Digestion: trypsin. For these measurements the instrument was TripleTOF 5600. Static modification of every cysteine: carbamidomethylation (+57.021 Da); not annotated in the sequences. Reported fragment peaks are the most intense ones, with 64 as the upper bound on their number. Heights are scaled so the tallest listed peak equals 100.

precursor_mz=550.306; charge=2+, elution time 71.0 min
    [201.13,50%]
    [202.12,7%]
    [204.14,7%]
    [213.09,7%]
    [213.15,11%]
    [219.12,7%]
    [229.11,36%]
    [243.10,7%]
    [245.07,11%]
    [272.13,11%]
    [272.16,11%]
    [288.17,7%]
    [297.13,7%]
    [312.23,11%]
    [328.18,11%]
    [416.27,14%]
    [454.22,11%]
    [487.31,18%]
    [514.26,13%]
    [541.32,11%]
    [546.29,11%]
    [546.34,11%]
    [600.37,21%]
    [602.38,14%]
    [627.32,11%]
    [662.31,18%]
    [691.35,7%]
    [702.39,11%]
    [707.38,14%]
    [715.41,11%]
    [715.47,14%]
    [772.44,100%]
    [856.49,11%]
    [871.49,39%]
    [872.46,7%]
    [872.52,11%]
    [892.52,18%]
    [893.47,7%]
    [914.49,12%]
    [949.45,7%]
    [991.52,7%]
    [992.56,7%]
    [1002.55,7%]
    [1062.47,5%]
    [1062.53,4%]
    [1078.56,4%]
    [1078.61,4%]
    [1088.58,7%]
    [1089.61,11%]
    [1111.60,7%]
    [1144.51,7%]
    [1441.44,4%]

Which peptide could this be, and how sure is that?
DLVGDLAAAVR - confident, 99%

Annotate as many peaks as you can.
y4 416.27, y5 +A 487.31, y6 +L 600.37, y7 +D 715.41, y8 +G 772.44, y9 +V 871.49, b2 +DL 229.11, b3 +V 328.18, a2 201.13

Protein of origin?
Alpha-L-fucosidase (LOC110487843, A0A8C7T3R0), residues 153 to 163; the same sequence is also encoded elsewhere (other genes: 1).

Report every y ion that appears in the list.
y4, y5, y6, y7, y8 and y9.

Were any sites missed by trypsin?
Zero missed sites.

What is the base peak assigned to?
That peak, m/z 772.44, is y8: the last 8 residues (GDLAAAVR), charge 1+.